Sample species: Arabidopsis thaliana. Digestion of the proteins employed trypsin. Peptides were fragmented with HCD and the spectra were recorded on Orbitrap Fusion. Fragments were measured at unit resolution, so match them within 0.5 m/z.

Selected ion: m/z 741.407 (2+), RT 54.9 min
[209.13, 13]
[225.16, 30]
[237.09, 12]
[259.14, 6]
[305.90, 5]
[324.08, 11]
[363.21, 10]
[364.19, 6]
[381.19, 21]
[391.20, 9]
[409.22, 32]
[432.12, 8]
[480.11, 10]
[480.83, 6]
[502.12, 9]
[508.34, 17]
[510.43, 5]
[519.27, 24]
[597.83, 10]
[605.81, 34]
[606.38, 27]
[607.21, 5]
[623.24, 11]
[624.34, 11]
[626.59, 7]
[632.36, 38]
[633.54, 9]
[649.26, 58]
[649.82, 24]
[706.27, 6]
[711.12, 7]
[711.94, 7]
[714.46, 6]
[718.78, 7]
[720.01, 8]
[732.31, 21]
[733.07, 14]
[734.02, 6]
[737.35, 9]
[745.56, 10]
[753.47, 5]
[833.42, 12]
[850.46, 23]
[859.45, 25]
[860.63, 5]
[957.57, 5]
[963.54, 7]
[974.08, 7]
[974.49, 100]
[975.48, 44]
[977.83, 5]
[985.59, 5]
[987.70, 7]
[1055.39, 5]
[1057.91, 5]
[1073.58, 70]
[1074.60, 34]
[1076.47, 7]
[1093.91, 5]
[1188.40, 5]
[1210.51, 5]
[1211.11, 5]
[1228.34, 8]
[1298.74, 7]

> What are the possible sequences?
#1 ALSHVDNLISGVTR (prob. 99%)

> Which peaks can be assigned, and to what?
y2-NH3 (259.14) | a4 (381.19) | b4-H2O (391.20) | b4 (409.22) | y4 (432.12) | b5 (508.34) | y5 (519.27) | y11^2 (605.81) | b6 (623.24) | y6 (632.36) | y6 M+1 (633.54) | y12^2 (649.26) | precursor-H2O^2 (732.31) | b7 (737.35) | y7 (745.56) | b8-NH3 (833.42) | b8 (850.46) | y8 (859.45) | y8 M+1 (860.63) | y9-NH3 (957.57) | b9 (963.54) | y9 (974.49) | y9 M+1 (975.48) | y10 (1073.58) | y10 M+1 (1074.60) | y11 (1210.51)

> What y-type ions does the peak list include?
y4, y5, y6, y7, y8, y9, y10, y11 and y12.

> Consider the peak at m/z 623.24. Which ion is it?
You are looking at b6 at m/z 623.24, which corresponds to the first 6 residues (ALSHVD), charge 1+.